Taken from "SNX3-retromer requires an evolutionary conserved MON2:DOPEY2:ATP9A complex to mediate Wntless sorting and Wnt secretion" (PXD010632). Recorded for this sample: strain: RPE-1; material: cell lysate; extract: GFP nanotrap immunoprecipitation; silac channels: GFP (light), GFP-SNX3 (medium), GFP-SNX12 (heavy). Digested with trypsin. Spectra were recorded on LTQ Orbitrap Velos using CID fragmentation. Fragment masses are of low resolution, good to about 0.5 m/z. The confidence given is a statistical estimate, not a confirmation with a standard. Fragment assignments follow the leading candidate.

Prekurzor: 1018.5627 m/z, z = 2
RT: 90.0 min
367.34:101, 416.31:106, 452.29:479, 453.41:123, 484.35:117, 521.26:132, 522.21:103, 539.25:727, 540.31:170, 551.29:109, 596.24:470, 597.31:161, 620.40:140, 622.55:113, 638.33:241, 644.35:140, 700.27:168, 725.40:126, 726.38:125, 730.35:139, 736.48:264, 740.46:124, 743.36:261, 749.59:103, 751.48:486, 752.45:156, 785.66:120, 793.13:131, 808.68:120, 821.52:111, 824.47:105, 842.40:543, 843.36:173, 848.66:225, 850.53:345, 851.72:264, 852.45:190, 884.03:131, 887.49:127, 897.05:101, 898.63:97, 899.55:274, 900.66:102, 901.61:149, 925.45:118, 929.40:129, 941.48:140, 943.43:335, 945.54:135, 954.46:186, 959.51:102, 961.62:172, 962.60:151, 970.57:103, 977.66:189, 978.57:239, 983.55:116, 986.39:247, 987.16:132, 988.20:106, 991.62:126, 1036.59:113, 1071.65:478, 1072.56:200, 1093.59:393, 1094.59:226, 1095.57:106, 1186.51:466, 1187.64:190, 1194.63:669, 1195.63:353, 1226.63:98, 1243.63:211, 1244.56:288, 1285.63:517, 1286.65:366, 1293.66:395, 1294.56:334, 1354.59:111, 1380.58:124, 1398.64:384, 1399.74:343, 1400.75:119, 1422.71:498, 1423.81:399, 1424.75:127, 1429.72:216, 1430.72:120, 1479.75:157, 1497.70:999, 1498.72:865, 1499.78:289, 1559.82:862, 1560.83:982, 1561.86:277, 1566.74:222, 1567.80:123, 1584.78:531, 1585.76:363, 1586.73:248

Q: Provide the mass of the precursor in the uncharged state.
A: It comes to 2035.111 Da, via (m/z − 1.00728) × 2.

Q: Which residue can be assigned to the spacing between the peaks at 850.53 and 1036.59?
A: The gap equals 186.06 and corresponds to tryptophan (W), which has a residue mass of 186.08.

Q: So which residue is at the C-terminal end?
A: Lysine, K.

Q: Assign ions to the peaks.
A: 452.29 is y4 | 453.41 is y4+i | 521.26 is y5-H2O | 539.25 is y5 | 540.31 is y5+i | 596.24 is b6-H2O | 638.33 is y6 | 743.36 is b7 | 751.48 is y7 | 752.45 is y7+i | 842.40 is b8 | 843.36 is b8+i | 848.66 is y15²⁺ | 850.53 is y8 | 925.45 is b9-H2O | 943.43 is b9 | 961.62 is y17²⁺ | 1036.59 is y9 | 1093.59 is y10 | 1094.59 is y10+i | 1186.51 is b11 | 1187.64 is b11+i | 1194.63 is y11 | 1195.63 is y11+i | 1285.63 is b12 | 1286.65 is b12+i | 1293.66 is y12 | 1294.56 is y12+i | 1380.58 is b13-H2O | 1398.64 is b13 | 1399.74 is b13+i | 1422.71 is y13 | 1423.81 is y13+i | 1479.75 is b14-H2O | 1497.70 is b14 | 1498.72 is b14+i | 1559.82 is y14 | 1560.83 is y14+i | 1566.74 is b15-H2O | 1567.80 is b15-H2O+i | 1584.78 is b15 | 1585.76 is b15+i

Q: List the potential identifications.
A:
#1 GGPEK(+8)HEVTGWVLVSPLSK(+8), probability 0.99

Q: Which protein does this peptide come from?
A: Insulin-like growth factor-binding protein 7 (IGFBP7, Q16270), residues 222 to 240.

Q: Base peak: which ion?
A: Identity of m/z 1497.70: b14 - the first 14 residues (GGPEKHEVTGWVLV), charge 1+.

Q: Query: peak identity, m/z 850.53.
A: For m/z 850.53, the assignment is y8: the last 8 residues (VLVSPLSK), charge 1+.

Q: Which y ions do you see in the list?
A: y4, y5, y6, y7, y8, y9, y10, y11, y12, y13, y14, y15 and y17.